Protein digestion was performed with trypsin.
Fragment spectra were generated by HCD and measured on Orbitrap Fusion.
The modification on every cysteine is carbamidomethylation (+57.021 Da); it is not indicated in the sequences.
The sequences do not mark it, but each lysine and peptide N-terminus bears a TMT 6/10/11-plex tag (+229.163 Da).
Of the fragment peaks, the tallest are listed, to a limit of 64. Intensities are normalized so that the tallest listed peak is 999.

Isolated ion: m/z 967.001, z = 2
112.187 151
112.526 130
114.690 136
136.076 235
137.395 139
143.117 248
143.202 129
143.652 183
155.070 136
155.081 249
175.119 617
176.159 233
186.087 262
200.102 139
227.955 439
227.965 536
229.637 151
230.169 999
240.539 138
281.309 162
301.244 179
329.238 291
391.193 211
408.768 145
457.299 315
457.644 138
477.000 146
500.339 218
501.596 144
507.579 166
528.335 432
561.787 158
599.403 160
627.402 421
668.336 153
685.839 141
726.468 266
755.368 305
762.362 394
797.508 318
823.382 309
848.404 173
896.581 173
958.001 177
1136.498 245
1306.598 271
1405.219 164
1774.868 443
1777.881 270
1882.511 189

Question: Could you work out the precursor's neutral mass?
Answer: It comes to 1931.987 Da, via (m/z − 1.00728) × 2.

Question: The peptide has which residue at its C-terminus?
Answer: Arginine, i.e. R.

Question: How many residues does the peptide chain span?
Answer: It contains 15 residues.

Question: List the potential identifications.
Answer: VQAVVAVCDELESER
Confidence: 99%

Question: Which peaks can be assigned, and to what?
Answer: 175.119 -> y1, 230.169 -> tag ion, 301.244 -> a1, 329.238 -> b1, 391.193 -> y3, 457.299 -> b2, 500.339 -> a3, 528.335 -> b3, 599.403 -> a4, 627.402 -> b4, 726.468 -> b5, 762.362 -> y6, 797.508 -> b6, 896.581 -> b7, 958.001 -> p-H2O^2+, 1136.498 -> y9, 1306.598 -> y11